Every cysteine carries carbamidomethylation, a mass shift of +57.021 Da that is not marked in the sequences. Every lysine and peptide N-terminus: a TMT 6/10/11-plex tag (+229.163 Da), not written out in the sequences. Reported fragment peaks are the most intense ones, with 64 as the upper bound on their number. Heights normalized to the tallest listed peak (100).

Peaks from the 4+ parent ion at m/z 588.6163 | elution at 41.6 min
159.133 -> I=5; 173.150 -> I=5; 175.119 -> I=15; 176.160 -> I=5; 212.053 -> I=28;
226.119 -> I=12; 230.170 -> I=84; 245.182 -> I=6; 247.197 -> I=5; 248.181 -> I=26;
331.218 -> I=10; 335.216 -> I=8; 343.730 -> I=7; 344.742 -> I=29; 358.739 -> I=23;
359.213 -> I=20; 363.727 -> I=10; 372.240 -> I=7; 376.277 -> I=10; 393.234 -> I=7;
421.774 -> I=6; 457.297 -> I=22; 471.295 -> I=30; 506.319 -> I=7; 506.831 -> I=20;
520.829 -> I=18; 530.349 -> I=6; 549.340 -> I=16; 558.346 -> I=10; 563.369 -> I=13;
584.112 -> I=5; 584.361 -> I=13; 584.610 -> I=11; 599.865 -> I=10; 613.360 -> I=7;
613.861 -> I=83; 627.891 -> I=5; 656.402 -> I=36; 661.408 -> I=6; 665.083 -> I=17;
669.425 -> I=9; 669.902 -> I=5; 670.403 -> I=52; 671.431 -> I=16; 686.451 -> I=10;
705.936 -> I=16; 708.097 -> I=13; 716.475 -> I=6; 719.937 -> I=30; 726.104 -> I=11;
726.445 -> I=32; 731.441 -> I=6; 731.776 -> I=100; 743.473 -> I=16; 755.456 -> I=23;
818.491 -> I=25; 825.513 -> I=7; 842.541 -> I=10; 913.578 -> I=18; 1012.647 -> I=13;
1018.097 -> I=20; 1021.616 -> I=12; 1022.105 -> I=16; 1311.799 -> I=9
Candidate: EKPQVGEIVAVGPGKR
Reliability: near certain
Runners-up: -
Mods: only the fixed ones
Formula: C97[13C]12H186N25[15N]3O28
Calculated monoisotopic mass: 2350.4305 Da
Matched intensity: 67%
Bonds covered: 12 of 15
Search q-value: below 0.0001
Protein match: Co-chaperonin GroES (groES, P22880)
Residues: 41-56
Taxon: Synechococcus elongatus
Measured neutral mass: 2350.436 Da
Fragment ions: 175.119 is y1, 686.451 is y4, 343.730 is y4++, 743.473 is y5, 372.240 is y5++, 842.541 is y6, 421.774 is y6++, 913.578 is y7, 457.297 is y7++, 1012.647 is y8, 506.831 is y8++, 563.369 is y9++, 627.891 is y10++, 1311.799 is y11, 656.402 is y11++, 705.936 is y12++, 818.491 is y14++, 665.083 is y15+++, 359.213 is b1, 716.475 is b2, 358.739 is b2++, 471.295 is b4++, 520.829 is b5++, 549.340 is b6++, 613.861 is b7++, 670.403 is b8++, 719.937 is b9++, 755.456 is b10++, 726.445 is b15+++, 669.425 is y4-NH3, 335.216 is y4-NH3++, 363.727 is y5-NH3++, 825.513 is y6-NH3, 331.218 is a1, 584.112 is parent-H2O++++, 584.361 is parent-NH3++++, 226.119 is PQ internal, 230.170 is intact tag, 584.610 is parent-NH3++++ 13C

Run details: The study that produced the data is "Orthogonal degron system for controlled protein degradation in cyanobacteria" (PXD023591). The sample was prepared from Synechococcus elongatus PCC 7942 = FACHB-805. Conditions of this sample: strain: PCC 7942; method: TMT labelling, nanoLC-MS/MS Q Exactive HF-X, HCD DDA; mixed conditions: uninduced, 2 h induced, 4 h induced degron system (3 replicates each). Protein digestion was performed with trypsin.